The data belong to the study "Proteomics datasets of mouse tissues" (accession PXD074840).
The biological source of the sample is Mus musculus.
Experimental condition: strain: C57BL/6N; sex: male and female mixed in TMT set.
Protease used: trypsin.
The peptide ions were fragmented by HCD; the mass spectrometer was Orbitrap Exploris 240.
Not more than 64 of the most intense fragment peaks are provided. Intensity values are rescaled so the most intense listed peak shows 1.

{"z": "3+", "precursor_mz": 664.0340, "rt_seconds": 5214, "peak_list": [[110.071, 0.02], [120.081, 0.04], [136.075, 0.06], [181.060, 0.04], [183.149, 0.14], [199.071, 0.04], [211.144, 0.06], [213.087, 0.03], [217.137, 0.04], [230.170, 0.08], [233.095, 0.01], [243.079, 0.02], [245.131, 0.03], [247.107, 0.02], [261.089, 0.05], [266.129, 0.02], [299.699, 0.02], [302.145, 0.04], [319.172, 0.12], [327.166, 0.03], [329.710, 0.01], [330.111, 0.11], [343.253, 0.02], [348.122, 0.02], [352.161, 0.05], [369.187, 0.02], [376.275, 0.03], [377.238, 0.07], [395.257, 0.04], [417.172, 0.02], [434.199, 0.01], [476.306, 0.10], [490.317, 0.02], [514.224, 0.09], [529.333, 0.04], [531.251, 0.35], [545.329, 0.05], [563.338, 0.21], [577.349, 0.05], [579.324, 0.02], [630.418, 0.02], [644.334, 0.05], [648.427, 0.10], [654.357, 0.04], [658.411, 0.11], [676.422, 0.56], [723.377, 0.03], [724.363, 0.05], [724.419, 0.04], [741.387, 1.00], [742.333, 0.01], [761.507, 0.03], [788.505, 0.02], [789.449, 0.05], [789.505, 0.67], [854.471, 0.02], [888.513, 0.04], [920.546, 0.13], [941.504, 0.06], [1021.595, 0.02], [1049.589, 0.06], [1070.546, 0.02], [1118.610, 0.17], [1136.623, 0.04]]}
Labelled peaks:
319.172,y3 +RGS
434.199,y4 +D
531.251,y5 +P
266.129,y5²⁺
644.334,y6 +L
741.387,y7 +P
854.471,y8 +I
941.504,y9 +S
1070.546,y10 +E
377.238,b1 +(tmt)-F
476.306,b2 +V
563.338,b3 +S
676.422,b4 +I
789.505,b5 +L
920.546,b6 +M
1049.589,b7 +E
1136.623,b8 +S
302.145,y3-NH3
417.172,y4-NH3
514.224,y5-NH3
723.377,y7-H2O
724.363,y7-NH3
545.329,b3-H2O
658.411,b4-H2O
1118.610,b8-H2O
648.427,a4
761.507,a5
1021.595,a7
183.149,internal-IP-CO
211.144,internal-IP
213.087,internal-PD
217.137,internal-LM-CO
233.095,internal-ME-CO
243.079,internal-ME-H2O
245.131,internal-LM
261.089,internal-ME
330.111,internal-MES-H2O
348.122,internal-MES
369.187,internal-PDR
579.324,internal-PLPDR
120.081,immonium F
230.170,cleaved tag
Peptide candidates:
- (tmt)-FVSILMESIPLPDRGS [very high, 99%]
Modifications: a TMT 6/10/11-plex tag on the N-terminus
Monoisotopic mass: 1989.0808 Da
Error: -0.3 ppm
Backbone bonds with an ion: 13 of 15
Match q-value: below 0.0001
Protein match: Purine nucleoside phosphorylase (Pnp, P23492)
Position in protein: 274-289
Protein's organism: Mus musculus
Neutral mass: 1989.080 Da
Likely also present: (tmt)-IWPYVYTLFSNK(tmt), 3+, precursor 663.71. Ions: y1 376.275, y2 490.317, b2 529.333, y3 577.349, y4 724.419, b4 789.449, b5 888.513